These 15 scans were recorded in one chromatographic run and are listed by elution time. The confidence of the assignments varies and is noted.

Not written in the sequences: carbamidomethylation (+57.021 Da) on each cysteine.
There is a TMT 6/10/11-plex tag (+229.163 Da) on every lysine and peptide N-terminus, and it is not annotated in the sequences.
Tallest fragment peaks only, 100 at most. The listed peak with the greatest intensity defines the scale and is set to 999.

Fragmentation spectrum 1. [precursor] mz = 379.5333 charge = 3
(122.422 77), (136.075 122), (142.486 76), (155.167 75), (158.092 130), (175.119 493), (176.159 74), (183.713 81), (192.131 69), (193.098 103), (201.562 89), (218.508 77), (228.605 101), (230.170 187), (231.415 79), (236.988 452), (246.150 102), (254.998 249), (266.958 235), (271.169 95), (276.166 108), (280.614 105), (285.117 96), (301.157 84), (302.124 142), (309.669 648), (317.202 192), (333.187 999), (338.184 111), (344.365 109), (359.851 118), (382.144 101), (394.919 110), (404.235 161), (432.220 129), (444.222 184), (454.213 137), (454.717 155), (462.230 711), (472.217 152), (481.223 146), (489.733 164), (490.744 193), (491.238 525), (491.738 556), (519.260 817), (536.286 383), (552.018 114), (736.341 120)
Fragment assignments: y1+ +R at 175.119, y2+ +T at 276.166, y3+ +G at 333.187, y4+ +E at 462.230, y5++ +R at 309.669, b1+ +S at 317.202, b2+ +S at 404.235, b3+ +D at 519.260, b4++ +R at 338.184, y1-NH3+ at 158.092, y4-H2O+ at 444.222, y5-NH3++ at 301.157, intact tag at 230.170
Top candidate: SSDREGTR, 99%
Theoretical neutral mass: 1135.5785 Da; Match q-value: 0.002; Taxon: Homo sapiens; Neutral mass: 1135.578 Da

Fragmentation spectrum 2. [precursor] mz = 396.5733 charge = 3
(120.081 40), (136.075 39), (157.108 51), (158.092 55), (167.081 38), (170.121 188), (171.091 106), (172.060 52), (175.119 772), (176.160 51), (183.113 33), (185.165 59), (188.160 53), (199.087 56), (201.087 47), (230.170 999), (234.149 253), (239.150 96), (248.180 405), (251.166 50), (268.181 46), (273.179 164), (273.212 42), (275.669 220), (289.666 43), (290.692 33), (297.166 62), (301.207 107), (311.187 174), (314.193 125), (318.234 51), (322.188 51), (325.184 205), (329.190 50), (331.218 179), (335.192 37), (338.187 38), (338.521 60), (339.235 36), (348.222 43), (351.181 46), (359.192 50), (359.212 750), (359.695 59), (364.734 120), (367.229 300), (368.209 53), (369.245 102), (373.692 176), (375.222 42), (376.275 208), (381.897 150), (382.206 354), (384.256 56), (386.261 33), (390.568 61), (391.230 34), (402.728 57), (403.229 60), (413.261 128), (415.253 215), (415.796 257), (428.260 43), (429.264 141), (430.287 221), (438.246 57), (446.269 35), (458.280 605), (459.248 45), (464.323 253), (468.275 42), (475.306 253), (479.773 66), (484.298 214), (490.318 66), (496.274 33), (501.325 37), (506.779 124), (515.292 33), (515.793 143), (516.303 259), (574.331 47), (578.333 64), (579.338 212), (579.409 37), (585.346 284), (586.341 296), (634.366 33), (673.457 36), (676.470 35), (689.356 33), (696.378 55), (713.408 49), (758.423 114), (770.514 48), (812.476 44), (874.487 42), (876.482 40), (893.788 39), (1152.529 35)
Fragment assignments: y1+ +R at 175.119, y2+ +R at 331.218, y3+ +V at 430.287, y4+ +A at 501.325, y4++ at 251.166, y7++ +SIQ at 415.253, b1+ +E at 359.212, b5+ at 758.423, y1-H2O+ at 157.108, y1-NH3+ at 158.092, y2-NH3+ at 314.193, y3-NH3+ at 413.261, y4-NH3+ at 484.298, y7-NH3+ at 812.476, precursor-H2O+++ at 390.568, intact tag at 230.170
Top candidate: ESIQAVRR, 70%
Neutral mass: 1186.698 Da

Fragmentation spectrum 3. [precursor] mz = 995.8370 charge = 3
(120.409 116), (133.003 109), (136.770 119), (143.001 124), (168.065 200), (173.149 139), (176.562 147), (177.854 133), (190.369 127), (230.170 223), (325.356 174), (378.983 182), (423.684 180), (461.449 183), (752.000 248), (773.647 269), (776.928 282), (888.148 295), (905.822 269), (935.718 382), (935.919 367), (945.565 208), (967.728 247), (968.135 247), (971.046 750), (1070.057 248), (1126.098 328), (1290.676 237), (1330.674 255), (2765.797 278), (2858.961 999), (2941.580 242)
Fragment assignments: none made
Top candidate: no reliable match
Neutral mass: 2984.489 Da

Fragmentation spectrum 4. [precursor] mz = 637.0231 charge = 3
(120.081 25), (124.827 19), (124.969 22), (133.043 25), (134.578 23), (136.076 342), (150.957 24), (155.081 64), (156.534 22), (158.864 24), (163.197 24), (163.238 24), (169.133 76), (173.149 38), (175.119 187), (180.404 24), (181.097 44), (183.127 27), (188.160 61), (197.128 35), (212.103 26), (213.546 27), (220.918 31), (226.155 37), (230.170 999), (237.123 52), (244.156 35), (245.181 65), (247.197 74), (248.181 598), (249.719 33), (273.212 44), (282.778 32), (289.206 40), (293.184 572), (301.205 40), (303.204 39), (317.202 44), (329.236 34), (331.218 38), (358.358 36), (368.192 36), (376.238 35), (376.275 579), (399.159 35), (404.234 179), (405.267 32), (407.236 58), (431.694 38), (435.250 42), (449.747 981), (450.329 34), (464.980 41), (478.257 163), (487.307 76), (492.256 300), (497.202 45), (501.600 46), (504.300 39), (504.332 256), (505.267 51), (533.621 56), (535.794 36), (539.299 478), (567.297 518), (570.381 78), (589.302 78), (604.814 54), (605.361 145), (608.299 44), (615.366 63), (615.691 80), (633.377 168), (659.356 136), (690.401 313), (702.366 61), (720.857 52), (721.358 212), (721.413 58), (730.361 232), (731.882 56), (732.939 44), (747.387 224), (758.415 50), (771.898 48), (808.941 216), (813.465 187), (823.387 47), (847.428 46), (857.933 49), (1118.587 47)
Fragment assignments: none made
Top candidate: no confident match
Neutral mass: 1908.047 Da

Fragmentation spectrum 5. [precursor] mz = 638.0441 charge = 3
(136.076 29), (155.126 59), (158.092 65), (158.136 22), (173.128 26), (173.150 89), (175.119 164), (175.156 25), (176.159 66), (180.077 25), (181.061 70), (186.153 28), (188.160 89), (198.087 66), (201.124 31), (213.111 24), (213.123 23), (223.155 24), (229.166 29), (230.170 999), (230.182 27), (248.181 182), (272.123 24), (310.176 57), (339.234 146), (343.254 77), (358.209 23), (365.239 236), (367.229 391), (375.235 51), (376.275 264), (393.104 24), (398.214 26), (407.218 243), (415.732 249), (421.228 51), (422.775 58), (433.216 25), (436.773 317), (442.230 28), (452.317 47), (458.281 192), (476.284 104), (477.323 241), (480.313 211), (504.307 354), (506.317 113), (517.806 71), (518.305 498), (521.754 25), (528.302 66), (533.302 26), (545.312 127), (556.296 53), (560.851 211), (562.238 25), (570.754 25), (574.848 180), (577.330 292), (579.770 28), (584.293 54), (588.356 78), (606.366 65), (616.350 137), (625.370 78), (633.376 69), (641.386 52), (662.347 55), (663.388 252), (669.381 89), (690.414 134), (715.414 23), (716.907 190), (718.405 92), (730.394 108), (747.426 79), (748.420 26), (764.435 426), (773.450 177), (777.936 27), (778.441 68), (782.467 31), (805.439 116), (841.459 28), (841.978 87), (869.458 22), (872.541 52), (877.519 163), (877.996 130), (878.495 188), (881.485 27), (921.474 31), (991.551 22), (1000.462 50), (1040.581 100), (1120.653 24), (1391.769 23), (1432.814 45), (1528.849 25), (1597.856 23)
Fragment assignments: none made
Top candidate: not identified
Neutral mass: 1911.110 Da

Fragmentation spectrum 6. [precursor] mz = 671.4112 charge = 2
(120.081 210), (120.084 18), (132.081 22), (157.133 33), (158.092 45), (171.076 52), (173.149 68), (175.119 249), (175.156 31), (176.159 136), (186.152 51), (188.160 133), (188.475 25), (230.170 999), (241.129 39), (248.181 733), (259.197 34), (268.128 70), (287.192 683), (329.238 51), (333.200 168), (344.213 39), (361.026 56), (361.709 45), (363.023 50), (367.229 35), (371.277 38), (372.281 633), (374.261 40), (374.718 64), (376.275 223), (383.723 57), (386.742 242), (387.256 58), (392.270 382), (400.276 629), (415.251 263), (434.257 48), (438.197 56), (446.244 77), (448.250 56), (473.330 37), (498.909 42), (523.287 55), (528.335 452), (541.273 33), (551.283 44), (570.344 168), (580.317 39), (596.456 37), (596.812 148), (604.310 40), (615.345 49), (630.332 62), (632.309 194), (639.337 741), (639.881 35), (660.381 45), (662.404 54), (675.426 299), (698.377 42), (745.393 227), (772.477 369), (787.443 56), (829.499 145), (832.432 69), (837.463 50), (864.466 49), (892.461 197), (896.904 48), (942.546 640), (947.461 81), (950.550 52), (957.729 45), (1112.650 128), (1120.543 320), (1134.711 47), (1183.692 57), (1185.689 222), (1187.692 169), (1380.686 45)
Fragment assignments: none made
Top candidate: no reliable match
Neutral mass: 1340.808 Da

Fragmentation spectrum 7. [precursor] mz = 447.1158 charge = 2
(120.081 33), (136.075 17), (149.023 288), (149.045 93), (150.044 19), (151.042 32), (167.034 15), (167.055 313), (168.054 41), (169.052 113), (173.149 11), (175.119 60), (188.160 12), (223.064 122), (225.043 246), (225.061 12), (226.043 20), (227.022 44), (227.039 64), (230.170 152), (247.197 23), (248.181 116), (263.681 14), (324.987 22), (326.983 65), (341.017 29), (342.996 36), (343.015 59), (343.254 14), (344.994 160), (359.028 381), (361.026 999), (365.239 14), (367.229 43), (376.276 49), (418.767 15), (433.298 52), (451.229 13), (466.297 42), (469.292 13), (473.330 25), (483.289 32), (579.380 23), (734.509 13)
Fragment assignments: none made
Top candidate: no peptide assigned
Neutral mass: 892.217 Da

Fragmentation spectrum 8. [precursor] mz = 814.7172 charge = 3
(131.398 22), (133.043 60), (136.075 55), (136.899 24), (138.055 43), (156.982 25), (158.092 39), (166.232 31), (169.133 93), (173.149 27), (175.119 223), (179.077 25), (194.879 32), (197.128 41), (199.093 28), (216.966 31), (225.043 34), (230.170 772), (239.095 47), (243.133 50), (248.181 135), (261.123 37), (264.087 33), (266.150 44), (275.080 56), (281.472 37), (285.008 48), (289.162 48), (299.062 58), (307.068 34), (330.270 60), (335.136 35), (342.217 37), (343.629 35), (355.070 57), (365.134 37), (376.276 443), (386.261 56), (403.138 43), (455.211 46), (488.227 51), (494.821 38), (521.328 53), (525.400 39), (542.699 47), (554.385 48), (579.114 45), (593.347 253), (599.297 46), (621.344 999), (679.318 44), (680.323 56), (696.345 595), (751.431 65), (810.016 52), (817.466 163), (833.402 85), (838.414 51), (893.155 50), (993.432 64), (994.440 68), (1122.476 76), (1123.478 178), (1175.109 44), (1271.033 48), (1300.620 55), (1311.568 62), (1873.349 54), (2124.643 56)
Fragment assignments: none made
Top candidate: unknown
Neutral mass: 2441.130 Da

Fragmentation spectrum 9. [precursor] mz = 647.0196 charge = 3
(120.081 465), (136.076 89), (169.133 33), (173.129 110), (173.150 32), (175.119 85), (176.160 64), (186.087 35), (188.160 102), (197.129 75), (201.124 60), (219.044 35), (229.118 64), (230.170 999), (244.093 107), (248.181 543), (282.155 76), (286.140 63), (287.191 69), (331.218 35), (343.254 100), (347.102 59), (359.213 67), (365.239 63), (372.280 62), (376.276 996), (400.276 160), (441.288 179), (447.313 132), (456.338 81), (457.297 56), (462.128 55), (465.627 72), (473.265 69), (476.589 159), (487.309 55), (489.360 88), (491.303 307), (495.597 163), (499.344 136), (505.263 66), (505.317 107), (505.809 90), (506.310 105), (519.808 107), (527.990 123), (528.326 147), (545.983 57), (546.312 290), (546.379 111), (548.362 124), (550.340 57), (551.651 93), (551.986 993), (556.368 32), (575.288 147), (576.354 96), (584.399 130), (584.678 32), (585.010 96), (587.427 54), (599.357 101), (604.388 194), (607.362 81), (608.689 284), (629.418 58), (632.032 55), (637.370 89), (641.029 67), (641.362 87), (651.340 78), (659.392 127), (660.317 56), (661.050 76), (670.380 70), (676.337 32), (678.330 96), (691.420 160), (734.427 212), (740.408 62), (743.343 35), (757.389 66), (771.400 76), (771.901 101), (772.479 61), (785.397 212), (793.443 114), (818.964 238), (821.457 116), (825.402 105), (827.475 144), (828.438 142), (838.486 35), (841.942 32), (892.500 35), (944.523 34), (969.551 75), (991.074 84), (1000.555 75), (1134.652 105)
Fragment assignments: none made
Top candidate: none found
Neutral mass: 1938.037 Da

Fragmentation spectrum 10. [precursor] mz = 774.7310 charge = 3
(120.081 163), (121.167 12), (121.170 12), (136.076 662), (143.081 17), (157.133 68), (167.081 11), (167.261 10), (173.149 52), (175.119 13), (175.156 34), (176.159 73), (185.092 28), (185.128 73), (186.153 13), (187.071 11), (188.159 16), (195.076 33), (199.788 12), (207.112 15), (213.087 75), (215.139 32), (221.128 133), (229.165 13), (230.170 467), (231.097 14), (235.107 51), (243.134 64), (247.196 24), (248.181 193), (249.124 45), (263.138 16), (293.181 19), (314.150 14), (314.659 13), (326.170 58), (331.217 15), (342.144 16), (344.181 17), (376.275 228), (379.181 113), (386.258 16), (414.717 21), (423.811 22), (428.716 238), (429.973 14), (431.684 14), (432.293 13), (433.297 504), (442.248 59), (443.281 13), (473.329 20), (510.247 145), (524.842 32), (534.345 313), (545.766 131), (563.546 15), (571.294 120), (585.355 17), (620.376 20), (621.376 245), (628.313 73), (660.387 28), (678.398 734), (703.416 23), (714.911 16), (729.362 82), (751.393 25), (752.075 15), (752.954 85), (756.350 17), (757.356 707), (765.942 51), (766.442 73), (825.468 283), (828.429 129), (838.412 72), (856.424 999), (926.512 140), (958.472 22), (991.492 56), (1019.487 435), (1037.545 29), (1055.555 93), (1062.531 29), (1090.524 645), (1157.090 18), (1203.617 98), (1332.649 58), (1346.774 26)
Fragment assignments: none made
Top candidate: unidentified
Neutral mass: 2321.171 Da

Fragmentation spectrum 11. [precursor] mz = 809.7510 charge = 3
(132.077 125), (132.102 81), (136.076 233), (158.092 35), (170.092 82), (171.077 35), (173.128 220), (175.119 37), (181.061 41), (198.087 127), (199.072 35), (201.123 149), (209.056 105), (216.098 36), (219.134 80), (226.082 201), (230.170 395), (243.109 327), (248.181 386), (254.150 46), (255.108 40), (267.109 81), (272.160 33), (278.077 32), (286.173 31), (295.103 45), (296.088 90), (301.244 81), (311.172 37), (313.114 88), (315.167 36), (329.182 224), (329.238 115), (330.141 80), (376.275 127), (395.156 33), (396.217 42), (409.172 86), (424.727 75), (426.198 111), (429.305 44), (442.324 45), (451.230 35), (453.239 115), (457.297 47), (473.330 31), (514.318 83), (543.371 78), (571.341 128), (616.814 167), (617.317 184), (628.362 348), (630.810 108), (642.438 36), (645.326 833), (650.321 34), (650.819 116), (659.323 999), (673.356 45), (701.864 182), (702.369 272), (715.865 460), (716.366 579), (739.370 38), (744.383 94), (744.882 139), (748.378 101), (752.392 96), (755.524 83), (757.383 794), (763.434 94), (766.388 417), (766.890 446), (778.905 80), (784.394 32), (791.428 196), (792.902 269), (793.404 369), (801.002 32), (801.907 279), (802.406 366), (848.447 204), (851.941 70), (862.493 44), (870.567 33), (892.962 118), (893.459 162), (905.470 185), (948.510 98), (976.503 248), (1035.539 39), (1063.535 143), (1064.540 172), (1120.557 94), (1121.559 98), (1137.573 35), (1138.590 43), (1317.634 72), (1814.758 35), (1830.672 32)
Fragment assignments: none made
Top candidate: no reliable match
Neutral mass: 2426.231 Da

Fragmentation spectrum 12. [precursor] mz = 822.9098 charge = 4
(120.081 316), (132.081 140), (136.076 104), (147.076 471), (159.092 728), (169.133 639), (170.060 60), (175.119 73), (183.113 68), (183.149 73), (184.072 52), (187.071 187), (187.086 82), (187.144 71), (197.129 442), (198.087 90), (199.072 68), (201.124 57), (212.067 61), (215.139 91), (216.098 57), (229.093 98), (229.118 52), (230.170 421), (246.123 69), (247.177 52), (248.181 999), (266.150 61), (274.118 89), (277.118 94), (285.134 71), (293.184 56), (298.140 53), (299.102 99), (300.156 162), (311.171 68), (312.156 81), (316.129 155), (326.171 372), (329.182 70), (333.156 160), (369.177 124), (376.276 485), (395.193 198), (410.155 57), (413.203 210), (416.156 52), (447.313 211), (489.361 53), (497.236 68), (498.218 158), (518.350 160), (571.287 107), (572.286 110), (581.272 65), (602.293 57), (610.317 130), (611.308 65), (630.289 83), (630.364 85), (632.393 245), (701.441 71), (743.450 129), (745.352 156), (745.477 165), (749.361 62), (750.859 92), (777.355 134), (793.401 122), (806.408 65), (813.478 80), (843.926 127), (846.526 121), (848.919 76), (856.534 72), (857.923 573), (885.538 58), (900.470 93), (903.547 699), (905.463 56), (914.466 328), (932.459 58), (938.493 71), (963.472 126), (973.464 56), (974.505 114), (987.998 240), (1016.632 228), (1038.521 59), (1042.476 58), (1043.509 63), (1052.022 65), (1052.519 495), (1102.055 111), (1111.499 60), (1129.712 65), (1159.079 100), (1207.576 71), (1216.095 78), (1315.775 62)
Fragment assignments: y1+ +Q at 147.076, y2+ +W at 333.156, y6+ at 745.352, b11++ at 793.401, b12++ +E at 857.923, b13++ +I at 914.466, b14++ +F at 987.998, b15++ +E at 1052.519, b16++ +V at 1102.055, b17++ +N at 1159.079, b18++ +N at 1216.095, y2-NH3+ at 316.129, y5-H2O+ at 630.289, b12-H2O++ at 848.919, b13-H2O++ at 905.463, b15-H2O++ at 1043.509, b18-NH3++ at 1207.576, int(PVE) at 326.171, int(PVES) at 413.203, int(YDH) at 416.156, immonium F at 120.081, immonium Y at 136.076, immonium W at 159.092, intact tag at 230.170
Top candidate: LTYDHFHQSVQEIFEVNNLPVESWQ, 98%
Theoretical neutral mass: 3287.6090 Da; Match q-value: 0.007; Taxon: Homo sapiens; Neutral mass: 3287.610 Da

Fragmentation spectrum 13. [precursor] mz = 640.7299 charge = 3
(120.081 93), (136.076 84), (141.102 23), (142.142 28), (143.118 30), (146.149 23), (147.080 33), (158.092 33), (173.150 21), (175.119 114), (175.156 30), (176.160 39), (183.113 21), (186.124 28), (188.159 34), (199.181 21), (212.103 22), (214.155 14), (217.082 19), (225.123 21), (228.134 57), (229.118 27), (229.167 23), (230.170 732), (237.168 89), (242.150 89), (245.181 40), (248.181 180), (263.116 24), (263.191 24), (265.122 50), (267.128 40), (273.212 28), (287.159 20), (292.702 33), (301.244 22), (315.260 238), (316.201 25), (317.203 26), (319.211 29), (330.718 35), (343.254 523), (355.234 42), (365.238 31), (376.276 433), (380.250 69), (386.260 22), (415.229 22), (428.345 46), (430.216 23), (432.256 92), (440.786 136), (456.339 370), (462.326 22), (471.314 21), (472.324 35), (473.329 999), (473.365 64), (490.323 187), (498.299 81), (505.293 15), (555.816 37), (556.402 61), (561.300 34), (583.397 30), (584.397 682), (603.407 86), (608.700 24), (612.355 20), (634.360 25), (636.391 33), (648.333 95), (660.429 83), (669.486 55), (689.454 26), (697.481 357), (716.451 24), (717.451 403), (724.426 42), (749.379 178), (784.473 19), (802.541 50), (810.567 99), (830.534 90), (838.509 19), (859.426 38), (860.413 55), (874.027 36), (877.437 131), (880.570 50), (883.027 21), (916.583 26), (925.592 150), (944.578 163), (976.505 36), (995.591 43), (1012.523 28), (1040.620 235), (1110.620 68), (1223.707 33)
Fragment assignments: y1+ +K at 376.276, y6+ at 995.591, y6++ at 498.299, y8++ +EV at 612.355, b1+ +L at 343.254, b2+ +L at 456.339, b3+ +Q at 584.397, b4+ +L at 697.481, b6+ +EV at 925.592, a1+ at 315.260, a2+ at 428.345, a3+ at 556.402, a4+ at 669.486, int(LQL) at 355.234, immonium F at 120.081, intact tag at 230.170
Top candidate: LLQLEVQSTFRK, 30%
Neutral mass: 1919.168 Da

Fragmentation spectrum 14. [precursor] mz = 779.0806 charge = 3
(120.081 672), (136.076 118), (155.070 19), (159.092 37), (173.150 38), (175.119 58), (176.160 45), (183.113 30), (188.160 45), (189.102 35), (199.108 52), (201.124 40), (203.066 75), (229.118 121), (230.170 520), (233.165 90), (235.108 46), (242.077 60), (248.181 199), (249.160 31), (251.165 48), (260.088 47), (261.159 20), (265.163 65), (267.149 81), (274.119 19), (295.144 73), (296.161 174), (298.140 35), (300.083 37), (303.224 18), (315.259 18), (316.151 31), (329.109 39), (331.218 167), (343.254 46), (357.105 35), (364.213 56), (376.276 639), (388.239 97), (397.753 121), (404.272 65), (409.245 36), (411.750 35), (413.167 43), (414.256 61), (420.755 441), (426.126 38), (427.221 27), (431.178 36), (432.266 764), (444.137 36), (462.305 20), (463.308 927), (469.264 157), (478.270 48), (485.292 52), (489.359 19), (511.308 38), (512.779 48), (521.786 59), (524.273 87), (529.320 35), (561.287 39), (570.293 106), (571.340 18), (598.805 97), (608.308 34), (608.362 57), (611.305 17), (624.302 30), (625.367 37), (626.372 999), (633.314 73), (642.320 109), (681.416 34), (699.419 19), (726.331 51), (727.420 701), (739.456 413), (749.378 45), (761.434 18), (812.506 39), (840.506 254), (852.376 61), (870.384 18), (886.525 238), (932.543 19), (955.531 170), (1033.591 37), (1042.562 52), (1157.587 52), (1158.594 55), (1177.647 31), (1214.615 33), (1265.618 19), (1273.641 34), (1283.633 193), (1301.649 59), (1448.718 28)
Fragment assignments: none made
Top candidate: unassigned
Neutral mass: 2334.220 Da

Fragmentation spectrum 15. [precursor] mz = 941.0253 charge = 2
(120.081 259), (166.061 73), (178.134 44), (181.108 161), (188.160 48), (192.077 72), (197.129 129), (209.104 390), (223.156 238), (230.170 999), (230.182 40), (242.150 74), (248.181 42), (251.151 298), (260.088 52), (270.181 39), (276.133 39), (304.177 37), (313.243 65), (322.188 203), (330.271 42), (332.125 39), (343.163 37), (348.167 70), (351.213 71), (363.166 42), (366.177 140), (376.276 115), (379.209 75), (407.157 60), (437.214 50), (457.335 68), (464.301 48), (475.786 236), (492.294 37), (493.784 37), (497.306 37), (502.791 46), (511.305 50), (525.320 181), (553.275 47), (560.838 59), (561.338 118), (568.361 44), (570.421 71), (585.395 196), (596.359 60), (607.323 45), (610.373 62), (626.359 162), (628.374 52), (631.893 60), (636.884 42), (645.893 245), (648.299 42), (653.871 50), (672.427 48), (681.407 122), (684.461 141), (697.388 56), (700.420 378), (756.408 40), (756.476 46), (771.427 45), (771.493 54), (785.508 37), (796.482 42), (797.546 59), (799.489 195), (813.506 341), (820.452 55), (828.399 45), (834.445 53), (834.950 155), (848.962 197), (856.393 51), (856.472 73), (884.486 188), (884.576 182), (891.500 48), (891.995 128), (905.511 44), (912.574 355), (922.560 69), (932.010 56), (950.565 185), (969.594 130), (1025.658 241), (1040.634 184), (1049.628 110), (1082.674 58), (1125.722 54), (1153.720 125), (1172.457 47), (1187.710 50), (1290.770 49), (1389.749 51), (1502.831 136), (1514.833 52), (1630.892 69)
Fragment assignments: none made
Top candidate: unassigned
Neutral mass: 1880.036 Da

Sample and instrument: The material is from Homo sapiens. Sample conditions: material: lung tissue; clinical group: never-smoker lung adenocarcinoma without EGFR or ALK alteration; extract: tryptic peptides, high-pH reversed-phase fraction, global proteome; fraction: 2. Digestion was done with trypsin. The peptide ions were fragmented by HCD; the mass spectrometer was Q Exactive.